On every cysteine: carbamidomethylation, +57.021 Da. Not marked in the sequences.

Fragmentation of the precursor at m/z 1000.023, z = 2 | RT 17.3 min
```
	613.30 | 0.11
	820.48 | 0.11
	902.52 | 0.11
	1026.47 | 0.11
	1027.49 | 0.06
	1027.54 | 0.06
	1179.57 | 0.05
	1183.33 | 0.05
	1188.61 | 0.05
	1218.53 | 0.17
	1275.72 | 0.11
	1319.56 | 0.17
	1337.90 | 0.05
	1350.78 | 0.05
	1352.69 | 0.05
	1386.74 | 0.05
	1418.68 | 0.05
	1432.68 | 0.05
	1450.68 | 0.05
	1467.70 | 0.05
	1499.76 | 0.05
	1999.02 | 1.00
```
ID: HFTINFGPQHPAAHGVLR 55% or HFTLNFGPQHPAAHGVLR 5%
Measured neutral mass: 1998.031 Da
Peak labels for the first candidate: 613.30 is b5; 820.48 is y8; 1179.57 is b10; 1386.74 is y13; 1418.68 is b13

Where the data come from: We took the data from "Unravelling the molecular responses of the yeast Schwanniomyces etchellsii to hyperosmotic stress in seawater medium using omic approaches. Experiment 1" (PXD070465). Experimental condition: organism: Schwanniomyces etchellsii; strain: CECT 11406; material: yeast cells. The sample was digested using trypsin. The spectra were recorded on TripleTOF 6600+.